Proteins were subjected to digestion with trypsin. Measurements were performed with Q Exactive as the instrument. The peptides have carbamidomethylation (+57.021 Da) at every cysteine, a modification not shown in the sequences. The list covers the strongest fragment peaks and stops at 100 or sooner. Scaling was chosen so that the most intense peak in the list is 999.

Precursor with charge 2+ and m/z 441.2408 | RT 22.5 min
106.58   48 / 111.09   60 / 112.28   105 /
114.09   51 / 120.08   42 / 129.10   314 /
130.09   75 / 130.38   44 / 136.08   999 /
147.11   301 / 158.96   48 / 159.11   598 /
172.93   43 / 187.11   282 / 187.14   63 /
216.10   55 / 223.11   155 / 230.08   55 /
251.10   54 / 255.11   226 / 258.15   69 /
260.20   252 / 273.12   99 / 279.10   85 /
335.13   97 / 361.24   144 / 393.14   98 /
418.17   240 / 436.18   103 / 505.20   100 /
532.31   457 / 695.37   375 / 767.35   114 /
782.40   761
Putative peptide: VSYGNTIK, 0.99
PTMs: none | Calculated mass: 880.4654 Da | Matched intensity: 82% | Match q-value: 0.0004 | Protein: ornithine decarboxylase (TPE_1508, S6A023) | Precursor neutral mass: 880.467 Da | Order taken from the database: G4-N5
What each peak is:
136.08	immonium Y
782.40	y7
159.11	a2
532.31	y5
695.37	y6
129.10	y1-H2O
147.11	y1
187.11	b2
260.20	y2
255.11	int(GNT-H2O)
223.11	int(SY-CO)
361.24	y3
436.18	int(YGNT)
273.12	int(GNT)
335.13	int(YGN)
130.09	y1-NH3
258.15	y5-NH3²⁺
216.10	int(NT)
251.10	int(SY)